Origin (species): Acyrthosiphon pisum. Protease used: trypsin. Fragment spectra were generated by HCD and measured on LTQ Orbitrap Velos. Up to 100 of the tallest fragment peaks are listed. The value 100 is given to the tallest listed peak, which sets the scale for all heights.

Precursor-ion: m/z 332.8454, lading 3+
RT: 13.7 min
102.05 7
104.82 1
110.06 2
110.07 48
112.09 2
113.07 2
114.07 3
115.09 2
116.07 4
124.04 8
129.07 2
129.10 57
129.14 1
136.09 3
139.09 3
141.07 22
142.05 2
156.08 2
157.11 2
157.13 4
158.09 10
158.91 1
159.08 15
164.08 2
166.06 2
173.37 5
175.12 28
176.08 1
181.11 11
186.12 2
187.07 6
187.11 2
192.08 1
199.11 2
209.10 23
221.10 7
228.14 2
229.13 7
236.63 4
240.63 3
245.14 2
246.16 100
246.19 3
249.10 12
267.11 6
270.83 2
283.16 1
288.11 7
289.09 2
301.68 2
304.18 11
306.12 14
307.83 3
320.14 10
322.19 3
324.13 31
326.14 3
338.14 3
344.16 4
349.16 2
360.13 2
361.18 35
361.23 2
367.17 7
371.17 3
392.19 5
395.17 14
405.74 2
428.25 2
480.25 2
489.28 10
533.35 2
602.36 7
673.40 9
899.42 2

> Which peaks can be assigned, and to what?
  175.12 y1
  246.16 y2
  361.18 y3
  489.28 y4
  245.14 y4^2
  602.36 y5
  301.68 y5^2
  673.40 y6
  405.74 y7^2
  270.83 y7^3
  187.07 b2
  324.13 b3
  395.17 b4
  157.11 y1-H2O
  158.09 y1-NH3
  228.14 y2-H2O
  229.13 y2-NH3
  344.16 y3-NH3
  236.63 y4-NH3^2
  306.12 b3-H2O
  159.08 a2
  367.17 a4
  181.11 int(HA-CO)
  209.10 int(HA)
  249.10 int(EH-H2O)
  267.11 int(EH)
  320.14 int(EHA-H2O)
  322.19 int(HAL)
  338.14 int(EHA)
  428.25 int(ALKD)
  102.05 imm E
  110.07 imm H
  112.09 imm R-NH3

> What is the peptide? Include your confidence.
  GEHALKDAR, high, 99%